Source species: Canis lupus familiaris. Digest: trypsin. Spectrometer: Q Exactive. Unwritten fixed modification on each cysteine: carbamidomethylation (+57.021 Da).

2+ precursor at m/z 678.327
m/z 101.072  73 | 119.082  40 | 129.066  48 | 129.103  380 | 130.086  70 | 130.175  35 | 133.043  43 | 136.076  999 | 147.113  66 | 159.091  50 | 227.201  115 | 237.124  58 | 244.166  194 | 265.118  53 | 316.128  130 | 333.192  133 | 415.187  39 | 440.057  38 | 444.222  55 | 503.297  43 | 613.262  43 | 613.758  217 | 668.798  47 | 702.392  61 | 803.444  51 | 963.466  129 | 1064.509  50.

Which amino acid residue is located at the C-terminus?
K (lysine).

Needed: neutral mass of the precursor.
By the relation M = (m/z − 1.00728) × 2, M is 1354.639 Da.

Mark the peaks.
ion	m/z
Y immonium	136.076
y1-H2O	129.103
y2	333.192
y8	963.466
a2	101.072
y1-NH3	130.086
y1	147.113
y6	702.392
internal-YT-CO	237.124
internal-YT	265.118
y7	803.444
W immonium	159.091
y9	1064.509
b2	129.066
C(cam) immonium	133.043
y4	503.297

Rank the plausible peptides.
GAYTCTAQGIWK
P(correct): 0.99

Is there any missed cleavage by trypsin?
None were missed.

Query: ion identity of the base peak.
The signal at m/z 136.076 corresponds to Y immonium, namely the immonium ion of tyrosine.